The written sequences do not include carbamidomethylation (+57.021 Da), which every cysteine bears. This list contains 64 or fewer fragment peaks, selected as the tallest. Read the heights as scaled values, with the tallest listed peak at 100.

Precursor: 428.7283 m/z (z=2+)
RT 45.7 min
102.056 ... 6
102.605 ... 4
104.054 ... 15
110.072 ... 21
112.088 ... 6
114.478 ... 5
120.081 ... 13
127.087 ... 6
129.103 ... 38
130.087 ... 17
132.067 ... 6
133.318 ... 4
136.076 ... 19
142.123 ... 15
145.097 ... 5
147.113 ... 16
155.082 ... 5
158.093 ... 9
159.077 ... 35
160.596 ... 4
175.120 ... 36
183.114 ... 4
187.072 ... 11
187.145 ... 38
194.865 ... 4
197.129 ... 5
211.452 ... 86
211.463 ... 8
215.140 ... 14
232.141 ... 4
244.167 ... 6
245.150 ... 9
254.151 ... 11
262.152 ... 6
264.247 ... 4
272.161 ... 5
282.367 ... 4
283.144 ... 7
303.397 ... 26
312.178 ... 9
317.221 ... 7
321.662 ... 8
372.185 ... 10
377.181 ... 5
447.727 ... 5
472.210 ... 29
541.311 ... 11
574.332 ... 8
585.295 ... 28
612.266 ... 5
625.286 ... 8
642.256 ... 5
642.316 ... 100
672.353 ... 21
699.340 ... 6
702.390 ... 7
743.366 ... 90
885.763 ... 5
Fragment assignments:
| m/z | ion |
|---|---|
| 175.120 | y1 +R |
| 312.178 | y2 +H |
| 472.210 | y3 +C |
| 585.295 | y4 +L |
| 642.316 | y5 +G |
| 321.662 | y5(2+) |
| 743.366 | y6 +T |
| 372.185 | y6(2+) |
| 215.140 | b2 +IT |
| 272.161 | b3 +G |
| 158.093 | y1-NH3 |
| 625.286 | y5-NH3 |
| 197.129 | b2-H2O |
| 254.151 | b3-H2O |
| 187.145 | a2 |
| 244.167 | a3 |
| 159.077 | TG internal |
| 110.072 | imm H |
| 112.088 | imm R-NH3 |
Proposed peptides:
#1 ITGLCHR [almost certain, 99%]
Modifications: only the fixed ones; Elemental formula: C35H61N13O10S; Matched intensity: 52%; Cleavages seen: 6 of 6; From protein: Large ribosomal subunit protein mL66 (mRpS18A, Q8IGA1); Taxon: Drosophila melanogaster; Order not fixed by the main ion series: none

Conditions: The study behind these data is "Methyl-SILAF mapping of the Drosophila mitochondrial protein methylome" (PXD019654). Sample source (organism): Drosophila melanogaster. Protease: trypsin. Fragmentation | HCD.